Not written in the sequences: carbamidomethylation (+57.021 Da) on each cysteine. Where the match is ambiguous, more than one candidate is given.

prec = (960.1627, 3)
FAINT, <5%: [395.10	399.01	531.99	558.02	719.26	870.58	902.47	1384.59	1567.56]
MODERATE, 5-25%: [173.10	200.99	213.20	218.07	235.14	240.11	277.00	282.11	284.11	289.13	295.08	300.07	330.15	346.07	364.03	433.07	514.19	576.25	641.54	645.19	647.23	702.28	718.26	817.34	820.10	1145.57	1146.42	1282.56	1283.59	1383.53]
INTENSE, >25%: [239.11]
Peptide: LSM[Oxidation]ESVLVTVTATM[Oxidation]THGSALVAAGTEAAK, probability 90%
Elemental formula: C121H208N32O44S2; Monoisotopic mass: 2877.4464 Da; Mass error: +6.9 ppm; Intensity explained: 56%; Cleavages seen: 10 of 28; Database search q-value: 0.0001; Precursor neutral mass: 2877.466 Da; Order not shown by the fragments: L1-E4, S5-V10, T11-T15, G17-L20, G24-E26, A28-K29
Fragment matches: 173.10 = a(2) | 218.07 = y(2) | 239.11 = b(4)(2+) | 289.13 = y(3) | 330.15 = b(3)-18 | 576.25 = y(6) | 641.54 = y(14)(2+) | 645.19 = b(6)-18 | 647.23 = y(7) | 718.26 = y(8) | 719.26 = y(8) iso1 | 817.34 = y(9) | 902.47 = y(19)(2+) | 1145.57 = y(13) | 1146.42 = y(13) iso1 | 1282.56 = y(14) | 1283.59 = y(14) iso1

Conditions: The study covers Vibrio cholerae O1 biovar El Tor str. N16961 and Vibrio phage ICP1_2006_E. Sample details: strain: ICP1_2006_Dha_E deltaCRISPR deltacas2-3; material: purified ICP1 virions; genotype: PLE-negative host; treatment: infection with ICP1_2006_Dha_E deltaCRISPR deltacas2-3 at MOI 2.5. Protein digestion was performed with trypsin. Which instrument and fragmentation? Orbitrap Fusion Lumos and HCD. MS2 resolution: low (0.5 m/z tolerance).